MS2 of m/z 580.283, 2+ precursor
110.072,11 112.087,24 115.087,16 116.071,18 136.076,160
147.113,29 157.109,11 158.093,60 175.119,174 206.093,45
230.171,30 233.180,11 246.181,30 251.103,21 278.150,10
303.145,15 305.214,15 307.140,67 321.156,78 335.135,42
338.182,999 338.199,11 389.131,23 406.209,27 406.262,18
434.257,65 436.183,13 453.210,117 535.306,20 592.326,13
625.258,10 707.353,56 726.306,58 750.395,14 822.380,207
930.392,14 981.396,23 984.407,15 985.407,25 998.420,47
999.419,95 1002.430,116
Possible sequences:
- (+304.21)-ETGDDYR 99%
PTMs: a TMTpro tag on the N-terminus; Formula: C42[13C]7H75N11[15N]2O19; Calculated mass: 1158.5478 Da; Matched intensity: 74%; Bond coverage: 6 of 6; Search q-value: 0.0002; Species: Homo sapiens; Order not shown by the fragments: none
Explained peaks:
112.087  R-17 immonium
136.076  Y immonium
157.109  y1-18
158.093  y1-17
175.119  y1
305.214  tag ion
321.156  y2-17
338.182  y2
389.131  int(TGDD)
406.262  a1
434.257  b1
436.183  y3-17
453.210  y3
535.306  b2
592.326  b3
625.258  y5
707.353  b4
726.306  y6
822.380  b5

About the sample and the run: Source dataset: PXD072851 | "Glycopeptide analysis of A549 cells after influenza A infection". Experimental condition: organism: Homo sapiens; influenza A virus; strain: A549; material: cells; fraction: F14. The digesting enzyme was trypsin. Fragmentation used: HCD.